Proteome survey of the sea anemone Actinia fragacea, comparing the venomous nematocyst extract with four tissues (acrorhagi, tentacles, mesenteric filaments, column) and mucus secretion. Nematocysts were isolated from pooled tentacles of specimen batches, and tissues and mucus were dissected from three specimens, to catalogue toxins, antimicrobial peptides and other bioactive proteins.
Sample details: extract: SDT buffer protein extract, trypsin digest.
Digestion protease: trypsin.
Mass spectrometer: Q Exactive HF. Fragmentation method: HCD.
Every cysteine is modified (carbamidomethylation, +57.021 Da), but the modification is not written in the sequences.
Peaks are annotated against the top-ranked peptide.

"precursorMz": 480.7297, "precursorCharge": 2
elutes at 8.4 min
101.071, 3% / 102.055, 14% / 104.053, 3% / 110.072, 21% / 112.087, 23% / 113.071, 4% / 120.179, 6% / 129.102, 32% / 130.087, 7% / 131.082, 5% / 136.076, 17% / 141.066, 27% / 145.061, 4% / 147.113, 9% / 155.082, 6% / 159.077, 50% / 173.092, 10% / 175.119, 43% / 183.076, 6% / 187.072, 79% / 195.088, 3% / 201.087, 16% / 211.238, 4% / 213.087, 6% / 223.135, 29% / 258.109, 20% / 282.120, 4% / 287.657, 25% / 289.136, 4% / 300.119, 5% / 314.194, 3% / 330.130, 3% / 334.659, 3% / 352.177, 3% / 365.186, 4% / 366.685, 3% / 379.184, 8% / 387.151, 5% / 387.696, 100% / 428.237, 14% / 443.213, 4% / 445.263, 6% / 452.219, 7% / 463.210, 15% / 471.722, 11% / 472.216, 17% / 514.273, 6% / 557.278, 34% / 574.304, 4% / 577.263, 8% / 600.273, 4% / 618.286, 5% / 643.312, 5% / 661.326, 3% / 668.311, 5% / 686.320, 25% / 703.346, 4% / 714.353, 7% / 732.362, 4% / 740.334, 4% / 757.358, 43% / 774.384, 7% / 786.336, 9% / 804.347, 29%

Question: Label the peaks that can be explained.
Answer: {"y_1 +R": 175.12, "y_3 +NR": 445.26, "y_4 +E": 574.30, "y_4^2": 287.66, "y_5 +E": 703.35, "y_5^2": 352.18, "y_6 +A": 774.38, "y_6^2": 387.70, "y_7^2 +E": 452.22, "b_2 +GE": 187.07, "b_3 +A": 258.11, "b_4 +E": 387.15, "b_7 +ENR": 786.34, "y_2-NH3": 314.19, "y_3-NH3": 428.24, "y_4-NH3": 557.28, "y_5-NH3": 686.32, "y_6-NH3": 757.36, "y_6-NH3^2": 379.18, "y_7-H2O^2": 443.21, "a_2": 159.08, "parent-H2O^2": 471.72, "parent-NH3^2": 472.22, "internal EA-CO": 173.09, "internal EA-H2O": 183.08, "internal EA": 201.09, "internal EAE": 330.13, "E immonium": 102.06, "R-NH3 immonium": 112.09}

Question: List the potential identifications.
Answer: GEAEENRR, 0.99

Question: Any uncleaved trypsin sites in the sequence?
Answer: Count: 1. Location: after R7.

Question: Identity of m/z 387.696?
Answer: m/z 387.696 is identified as y_6^2, representing the last 6 residues (AEENRR), charge 2+.

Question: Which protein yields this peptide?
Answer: Rootletin-like isoform X1 (LOC116290534, A0A6P8HCS5, Actinia tenebrosa), residues 1620 to 1627.